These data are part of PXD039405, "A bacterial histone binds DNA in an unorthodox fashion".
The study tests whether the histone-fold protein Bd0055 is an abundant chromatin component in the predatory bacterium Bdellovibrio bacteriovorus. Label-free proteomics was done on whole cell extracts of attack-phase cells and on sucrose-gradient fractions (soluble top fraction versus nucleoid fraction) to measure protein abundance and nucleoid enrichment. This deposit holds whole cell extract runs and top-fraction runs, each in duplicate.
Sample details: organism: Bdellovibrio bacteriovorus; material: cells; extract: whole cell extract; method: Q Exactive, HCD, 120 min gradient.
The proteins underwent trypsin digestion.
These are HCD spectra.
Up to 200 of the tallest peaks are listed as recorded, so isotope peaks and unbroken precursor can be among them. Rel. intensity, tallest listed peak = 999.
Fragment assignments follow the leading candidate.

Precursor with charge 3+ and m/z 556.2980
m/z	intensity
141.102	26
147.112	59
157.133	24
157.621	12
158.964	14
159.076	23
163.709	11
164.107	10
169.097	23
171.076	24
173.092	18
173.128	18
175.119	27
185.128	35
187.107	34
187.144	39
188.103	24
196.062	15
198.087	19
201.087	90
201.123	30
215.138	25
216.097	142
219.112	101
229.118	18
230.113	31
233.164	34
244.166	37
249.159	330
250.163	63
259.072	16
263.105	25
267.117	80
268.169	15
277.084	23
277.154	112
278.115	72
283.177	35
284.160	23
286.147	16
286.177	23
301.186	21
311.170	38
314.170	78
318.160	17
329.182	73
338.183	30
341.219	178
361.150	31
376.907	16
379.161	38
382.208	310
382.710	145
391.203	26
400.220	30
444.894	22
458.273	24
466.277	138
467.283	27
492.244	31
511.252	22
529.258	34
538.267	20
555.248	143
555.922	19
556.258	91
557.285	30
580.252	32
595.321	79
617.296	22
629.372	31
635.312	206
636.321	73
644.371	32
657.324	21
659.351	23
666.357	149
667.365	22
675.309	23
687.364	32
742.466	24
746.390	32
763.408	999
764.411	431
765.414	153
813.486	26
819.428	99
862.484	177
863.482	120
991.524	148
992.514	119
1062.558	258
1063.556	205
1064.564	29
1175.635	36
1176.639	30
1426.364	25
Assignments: y1 147.112, y3 466.277, y4 595.321, y5 666.357, y6 763.408, y6^2+ 382.208, y7 862.484, y8 991.524, y9 1062.558, y10 1175.635, b2 277.154, b3 391.203, b4 492.244, y6-NH3 746.390, y12-NH3^2+ 687.364, a2 249.159, PA-CO internal 141.102, LA-CO internal 157.133, PA internal 169.097, AE-CO internal 173.092, LA internal 185.128, TL-CO internal 187.144, NT-CO internal 188.103, NT-H2O internal 198.087, AE internal 201.087, EV-CO internal 201.123, TL internal 215.138, NT internal 216.097, EV internal 229.118, YN internal 278.115, TLA internal 286.177, NTL-H2O internal 311.170, LAE internal 314.170, NTL internal 329.182, YNT-H2O internal 361.150, YNT internal 379.161, NTLA internal 400.220, a2 13C 250.163, y6^2+ 13C 382.710, y3 13C 467.283, y5 13C 667.365, y6 13C 764.411, y6 13C2 765.414, y7 13C 863.482, y9 13C 1063.556, y9 13C2 1064.564, y10 13C 1176.639
Interpretation: IYNTLAEVPAEYRK, confident
Molecular formula: C76H119N19O23 | Calculated mass: 1665.8726 Da | Bond coverage: 11 of 13 | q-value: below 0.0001 | Protein: CoA-binding domain-containing protein (Bd3659, Q6MH94) | Residues: 60-73 | Neutral mass: 1665.872 Da | Residues whose order the peaks leave open: I1-Y2, Y12-R13